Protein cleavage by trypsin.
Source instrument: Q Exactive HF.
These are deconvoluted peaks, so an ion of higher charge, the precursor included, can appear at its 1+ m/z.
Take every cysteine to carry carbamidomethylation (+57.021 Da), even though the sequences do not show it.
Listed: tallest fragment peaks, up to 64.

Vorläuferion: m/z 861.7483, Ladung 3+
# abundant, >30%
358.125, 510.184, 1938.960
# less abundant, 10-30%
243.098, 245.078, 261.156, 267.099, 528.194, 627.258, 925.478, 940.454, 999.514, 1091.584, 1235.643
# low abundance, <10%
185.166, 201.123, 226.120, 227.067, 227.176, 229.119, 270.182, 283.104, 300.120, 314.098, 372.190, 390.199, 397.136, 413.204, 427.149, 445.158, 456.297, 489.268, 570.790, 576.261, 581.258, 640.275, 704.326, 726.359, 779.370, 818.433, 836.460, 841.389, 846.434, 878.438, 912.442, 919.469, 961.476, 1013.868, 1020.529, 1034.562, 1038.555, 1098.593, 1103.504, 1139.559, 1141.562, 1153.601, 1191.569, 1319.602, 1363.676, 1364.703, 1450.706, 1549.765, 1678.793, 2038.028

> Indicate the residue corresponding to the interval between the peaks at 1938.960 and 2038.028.
Gap: 99.068 | Match: valine (V) | Residue mass: 99.068

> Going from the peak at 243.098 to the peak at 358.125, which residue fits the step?
Gap 115.027: aspartate (D), residue mass 115.027.

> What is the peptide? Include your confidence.
[Acetyl]-AEDSTVPSDLYQHVYSFLVENK
Posterior probability: 99%

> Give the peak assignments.
1938.960 is y16, 358.125 is b3, 528.194 is b5-H2O, 1235.643 is y10, 999.514 is y8, 245.078 is int(ED), 261.156 is y2, 243.098 is b2, 627.258 is b6-H2O, 2038.028 is y17, 300.120 is int(PSD), 427.149 is b4-H2O, 372.190 is y3-H2O, 390.199 is y3, 201.123 is int(TV), 704.326 is int(PSDLYQ), 227.067 is int(ED-H2O), 836.460 is y7, 445.158 is b4, 229.119 is int(DL), 489.268 is y4, 413.204 is int(PSDL), 1098.593 is y9, 818.433 is y7-H2O, 961.476 is y16-NH3 2+

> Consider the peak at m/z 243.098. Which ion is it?
The identity of the m/z 243.098 peak is b2: the first 2 residues (AE), charge 1+.

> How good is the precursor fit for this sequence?
m/z calculated: 861.7465. Resulting error: +2.1 ppm.

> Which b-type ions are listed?
b2, b3 and b4.